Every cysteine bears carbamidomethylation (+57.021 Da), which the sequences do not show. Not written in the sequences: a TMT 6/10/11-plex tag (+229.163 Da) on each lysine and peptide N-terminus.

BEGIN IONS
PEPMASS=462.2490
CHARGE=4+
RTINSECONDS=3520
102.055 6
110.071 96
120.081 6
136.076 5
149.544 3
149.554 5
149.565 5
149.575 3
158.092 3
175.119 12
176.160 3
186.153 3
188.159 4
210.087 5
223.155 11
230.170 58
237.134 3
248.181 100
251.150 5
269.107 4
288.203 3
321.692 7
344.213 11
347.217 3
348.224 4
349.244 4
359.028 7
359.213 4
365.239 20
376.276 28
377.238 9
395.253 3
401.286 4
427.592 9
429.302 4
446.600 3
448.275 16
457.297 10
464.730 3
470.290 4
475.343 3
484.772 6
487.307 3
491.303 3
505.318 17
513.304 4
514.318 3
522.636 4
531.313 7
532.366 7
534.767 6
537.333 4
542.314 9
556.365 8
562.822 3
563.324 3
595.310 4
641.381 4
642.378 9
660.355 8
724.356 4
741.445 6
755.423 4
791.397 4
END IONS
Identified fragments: 376.276 = y1 +K, 505.318 = y2 +E, 642.378 = y3 +H, 321.692 = y3^2, 741.445 = y4 +V, 377.238 = b1 +F, 448.275 = b2 +A, 595.310 = b3 +M[+15.9949], 724.356 = b4 +E, 487.307 = y2-18, 531.313 = b3-64, 660.355 = b4-64, 791.397 = b5-64, 349.244 = a1, 102.055 = imm. E, 110.071 = imm. H, 120.081 = imm. F, 230.170 = tag ion
Best hit: FAM[+15.9949]EMHIVHEK (secure, 98%)
Calculated mass: 1844.9683 Da | Precursor error: -0.8 ppm | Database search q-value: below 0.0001 | Residues whose order the peaks leave open: M5-I7

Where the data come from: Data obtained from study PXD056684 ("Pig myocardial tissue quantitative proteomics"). Sample: Sus scrofa domesticus. Recorded for this sample: strain: Large White; material: myocardial tissue. The sample was digested using trypsin. Mass spectrometer: Orbitrap Fusion. Fragmentation method: HCD.